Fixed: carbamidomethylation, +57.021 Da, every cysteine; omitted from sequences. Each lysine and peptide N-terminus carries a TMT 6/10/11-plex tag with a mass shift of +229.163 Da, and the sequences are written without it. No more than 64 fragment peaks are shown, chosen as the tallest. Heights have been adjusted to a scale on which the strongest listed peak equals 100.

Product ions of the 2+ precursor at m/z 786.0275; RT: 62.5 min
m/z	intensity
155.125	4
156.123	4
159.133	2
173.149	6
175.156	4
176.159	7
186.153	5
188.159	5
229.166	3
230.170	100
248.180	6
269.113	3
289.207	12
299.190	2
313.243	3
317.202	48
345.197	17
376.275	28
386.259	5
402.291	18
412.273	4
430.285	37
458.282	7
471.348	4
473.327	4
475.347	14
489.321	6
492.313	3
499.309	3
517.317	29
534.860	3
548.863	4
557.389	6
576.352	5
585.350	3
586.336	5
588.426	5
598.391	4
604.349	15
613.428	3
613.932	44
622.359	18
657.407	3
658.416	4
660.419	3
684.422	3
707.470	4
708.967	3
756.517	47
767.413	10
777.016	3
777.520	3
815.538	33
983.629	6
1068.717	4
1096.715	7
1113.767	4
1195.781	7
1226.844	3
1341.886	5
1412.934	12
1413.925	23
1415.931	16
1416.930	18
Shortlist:
  DLKPAIVK	99%
Molecular formula: C65[13C]12H134N13[15N]3O17 | Precursor mass error: -1.4 ppm | Explained intensity: 60% | Backbone bonds with an ion: 6 of 7 | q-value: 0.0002 | From protein: Alpha-2-macroglobulin (A2M, Q7SIH1) | Protein's organism: Bos taurus | Measured neutral mass: 1570.040 Da | Residues whose order the peaks leave open: P4-A5
Annotated peaks:
155.125	4	?
156.123	4	?
159.133	2	?
173.149	6	?
175.156	4	?
176.159	7	?
186.153	5	?
188.159	5	?
229.166	3	?
230.170	100	intact tag
248.180	6	?
269.113	3	?
289.207	12	?
299.190	2	?
313.243	3	?
317.202	48	a(1)
345.197	17	b(1)
376.275	28	y(1)
386.259	5	?
402.291	18	?
412.273	4	?
430.285	37	a(2)
458.282	7	b(2)
471.348	4	LK internal
473.327	4	?
475.347	14	y(2)
489.321	6	?
492.313	3	b(5)^2
499.309	3	?
517.317	29	?
534.860	3	?
548.863	4	b(6)^2
557.389	6	y(6)^2
576.352	5	?
585.350	3	?
586.336	5	?
588.426	5	y(3)
598.391	4	b(7)^2
604.349	15	?
613.428	3	?
613.932	44	y(7)^2
622.359	18	?
657.407	3	?
658.416	4	?
660.419	3	?
684.422	3	?
707.470	4	?
708.967	3	?
756.517	47	y(5)
767.413	10	?
777.016	3	precursor-H2O^2
777.520	3	precursor-NH3^2
815.538	33	b(3)
983.629	6	b(5)
1068.717	4	a(6)
1096.715	7	b(6)
1113.767	4	y(6)
1195.781	7	b(7)
1226.844	3	y(7)
1341.886	5	?
1412.934	12	?
1413.925	23	?
1415.931	16	?
1416.930	18	?

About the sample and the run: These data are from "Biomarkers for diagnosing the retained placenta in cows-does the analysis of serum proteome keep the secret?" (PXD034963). In terms of species, the sample is from Bos taurus. Sample conditions: material: serum; time: 12-24 h after calving; mixed groups: retained placenta and physiologic puerperium samples plus pooled internal standard. Enzyme used for proteolysis: trypsin. The instrument was Q Exactive.